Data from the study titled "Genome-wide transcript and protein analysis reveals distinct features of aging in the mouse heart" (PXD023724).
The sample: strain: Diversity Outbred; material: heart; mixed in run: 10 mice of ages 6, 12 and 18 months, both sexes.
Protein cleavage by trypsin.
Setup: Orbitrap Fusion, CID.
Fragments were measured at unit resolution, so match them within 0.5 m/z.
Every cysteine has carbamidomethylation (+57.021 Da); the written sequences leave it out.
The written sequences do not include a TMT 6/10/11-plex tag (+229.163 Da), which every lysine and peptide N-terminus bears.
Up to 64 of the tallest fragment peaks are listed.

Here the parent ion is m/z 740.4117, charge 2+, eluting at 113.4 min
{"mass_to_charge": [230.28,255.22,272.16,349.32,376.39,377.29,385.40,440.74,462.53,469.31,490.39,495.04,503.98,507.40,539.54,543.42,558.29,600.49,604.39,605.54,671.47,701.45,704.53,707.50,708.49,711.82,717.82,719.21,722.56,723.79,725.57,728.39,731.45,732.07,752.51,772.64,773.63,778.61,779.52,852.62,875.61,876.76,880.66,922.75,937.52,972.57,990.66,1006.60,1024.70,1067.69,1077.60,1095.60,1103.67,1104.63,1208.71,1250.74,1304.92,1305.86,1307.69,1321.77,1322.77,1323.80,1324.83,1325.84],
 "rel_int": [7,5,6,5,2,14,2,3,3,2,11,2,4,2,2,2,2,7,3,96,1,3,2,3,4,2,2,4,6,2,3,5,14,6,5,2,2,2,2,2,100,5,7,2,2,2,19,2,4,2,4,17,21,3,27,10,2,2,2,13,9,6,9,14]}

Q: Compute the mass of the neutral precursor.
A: It comes to 1478.809 Da, via (m/z − 1.00728) × 2.

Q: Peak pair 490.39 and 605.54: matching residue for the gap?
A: That is a gap of 115.15, so it matches aspartate (D) (residue mass 115.03).

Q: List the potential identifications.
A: FLDFQGSAIPR [confident, 99%]

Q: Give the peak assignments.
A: y2-NH3 = 255.22, y2 = 272.16, a1 = 349.32, b1 = 377.29, y3 = 385.40, a2 = 462.53, b2 = 490.39, y5 = 543.42, y6 = 600.49, b3 = 605.54, y7 = 728.39, prec-H2O++ = 731.45, b4 = 752.51, y8 = 875.61, y8 isotope = 876.76, b5 = 880.66, b6 = 937.52, y9 = 990.66, b7-H2O = 1006.60, b7 = 1024.70, b8-H2O = 1077.60, b8 = 1095.60, y10 = 1103.67, y10 isotope = 1104.63, b9 = 1208.71

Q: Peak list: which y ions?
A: y2, y3, y5, y6, y7, y8, y9 and y10.

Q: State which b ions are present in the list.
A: b1, b2, b3, b4, b5, b6, b7, b8 and b9.

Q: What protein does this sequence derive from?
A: Prostaglandin reductase-3 (Ptgr3, Q8BGC4), residues 21 to 31.

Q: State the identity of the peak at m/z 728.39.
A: You are looking at y7 at m/z 728.39, which corresponds to the last 7 residues (QGSAIPR), charge 1+.